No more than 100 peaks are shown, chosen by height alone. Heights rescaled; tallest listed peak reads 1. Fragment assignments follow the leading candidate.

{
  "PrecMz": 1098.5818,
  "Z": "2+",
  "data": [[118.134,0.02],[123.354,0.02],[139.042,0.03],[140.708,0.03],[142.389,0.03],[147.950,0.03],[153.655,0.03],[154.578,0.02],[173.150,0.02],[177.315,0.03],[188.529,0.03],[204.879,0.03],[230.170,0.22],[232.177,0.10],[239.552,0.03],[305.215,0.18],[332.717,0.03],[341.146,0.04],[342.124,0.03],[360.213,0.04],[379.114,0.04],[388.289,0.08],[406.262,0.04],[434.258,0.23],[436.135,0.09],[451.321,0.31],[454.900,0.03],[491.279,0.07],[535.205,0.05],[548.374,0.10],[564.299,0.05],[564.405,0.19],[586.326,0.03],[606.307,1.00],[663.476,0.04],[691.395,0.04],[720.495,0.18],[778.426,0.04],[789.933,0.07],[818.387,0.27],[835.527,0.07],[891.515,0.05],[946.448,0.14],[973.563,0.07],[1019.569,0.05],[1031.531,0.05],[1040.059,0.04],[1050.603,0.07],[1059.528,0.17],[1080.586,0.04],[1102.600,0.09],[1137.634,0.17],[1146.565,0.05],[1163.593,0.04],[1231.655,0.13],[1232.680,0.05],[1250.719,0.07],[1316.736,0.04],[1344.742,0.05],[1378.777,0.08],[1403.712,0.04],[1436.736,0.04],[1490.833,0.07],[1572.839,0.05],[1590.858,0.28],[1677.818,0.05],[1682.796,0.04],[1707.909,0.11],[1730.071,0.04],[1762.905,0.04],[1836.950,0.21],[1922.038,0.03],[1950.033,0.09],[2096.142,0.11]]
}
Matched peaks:
  451.32 y1
  564.41 y2
  1050.60 y5
  1137.63 y6
  1250.72 y7
  1378.78 y8
  1590.86 y10
  1762.91 y12
  434.26 b1
  491.28 b2
  606.31 b3
  818.39 b5
  946.45 b6
  1059.53 b7
  1146.57 b8
  1572.84 y10-H2O
  406.26 a1
  1031.53 a7
  341.15 internal-PDQ
  305.22 cleaved tag
Peptide: (tmtpro)-EGDPDQLSK(succ)EELK(tmtpro)
Conf.: likely, 80%
Could also be: -

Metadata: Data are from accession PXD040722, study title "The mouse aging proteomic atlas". Sample organism: Mus musculus. Sample details: strain: C57BL/6J; genotype: wild type; mixed in run: ages 6, 15, 24 and 30 months. Proteolysis was carried out with trypsin. Acquisition was done on Orbitrap Fusion Lumos.